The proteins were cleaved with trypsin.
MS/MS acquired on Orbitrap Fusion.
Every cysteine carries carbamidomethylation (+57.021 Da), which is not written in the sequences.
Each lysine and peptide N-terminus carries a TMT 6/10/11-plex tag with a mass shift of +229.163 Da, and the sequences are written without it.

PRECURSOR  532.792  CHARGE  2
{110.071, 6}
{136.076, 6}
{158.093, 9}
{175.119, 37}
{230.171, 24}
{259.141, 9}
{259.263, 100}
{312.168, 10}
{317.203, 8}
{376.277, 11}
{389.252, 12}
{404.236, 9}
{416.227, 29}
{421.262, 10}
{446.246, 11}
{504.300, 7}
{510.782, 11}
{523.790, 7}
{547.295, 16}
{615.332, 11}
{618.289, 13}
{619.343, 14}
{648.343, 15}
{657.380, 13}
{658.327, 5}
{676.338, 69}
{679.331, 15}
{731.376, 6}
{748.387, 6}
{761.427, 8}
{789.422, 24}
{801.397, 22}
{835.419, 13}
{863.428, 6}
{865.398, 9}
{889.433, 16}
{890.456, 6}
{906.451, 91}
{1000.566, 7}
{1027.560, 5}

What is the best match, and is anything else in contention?
SETELTR
Certainty: confident

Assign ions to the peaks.
| m/z | ion |
|---|---|
| 158.09 | y1-NH3 |
| 175.12 | y1 |
| 230.17 | cleaved tag |
| 259.14 | y2-NH3 |
| 317.20 | b1 |
| 389.25 | y3 |
| 446.25 | b2 |
| 523.79 | precursor-H2O^2+ |
| 547.30 | b3 |
| 619.34 | y5 |
| 648.34 | a4 |
| 658.33 | b4-H2O |
| 676.34 | b4 |
| 748.39 | y6 |
| 761.43 | a5 |
| 789.42 | b5 |

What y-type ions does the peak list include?
y1, y3, y5 and y6.

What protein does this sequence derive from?
Probable glycine dehydrogenase (decarboxylating) subunit 1 (gcvPA, P54376), residues 49 to 55.